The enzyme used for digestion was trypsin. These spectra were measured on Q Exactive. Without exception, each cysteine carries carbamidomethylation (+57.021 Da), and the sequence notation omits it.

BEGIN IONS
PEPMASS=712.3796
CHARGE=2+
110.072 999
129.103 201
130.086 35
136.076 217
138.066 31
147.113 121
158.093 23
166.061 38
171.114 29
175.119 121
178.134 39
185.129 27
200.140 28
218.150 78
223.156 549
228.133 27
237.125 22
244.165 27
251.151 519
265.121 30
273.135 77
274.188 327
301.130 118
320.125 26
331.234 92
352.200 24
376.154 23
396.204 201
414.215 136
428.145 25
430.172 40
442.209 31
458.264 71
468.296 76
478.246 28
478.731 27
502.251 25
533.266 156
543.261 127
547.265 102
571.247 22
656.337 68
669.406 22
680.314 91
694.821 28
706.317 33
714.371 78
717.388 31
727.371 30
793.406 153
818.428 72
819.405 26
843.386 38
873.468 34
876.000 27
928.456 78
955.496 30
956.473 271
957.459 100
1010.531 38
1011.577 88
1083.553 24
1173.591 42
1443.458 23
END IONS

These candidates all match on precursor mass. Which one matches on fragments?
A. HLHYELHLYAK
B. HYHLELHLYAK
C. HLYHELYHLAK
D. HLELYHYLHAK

The answer is HLYHELYHLAK, option C.

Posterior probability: 99%
Identified fragments: 147.113 (y1); 218.150 (y2); 331.234 (y3); 468.296 (y4); 873.468 (y7); 1010.531 (y8); 1173.591 (y9); 251.151 (b2); 414.215 (b3); 680.314 (b5); 793.406 (b6); 956.473 (b7); 478.731 (b7^2); 547.265 (b8^2); 129.103 (y1-18); 130.086 (y1-17); 200.140 (y2-18); 396.204 (b3-18); 533.266 (b4-18); 223.156 (a2); 185.129 (internal-LA); 273.135 (internal-YH-28); 301.130 (internal-YH); 430.172 (internal-YHE); 110.072 (immonium H); 136.076 (immonium Y)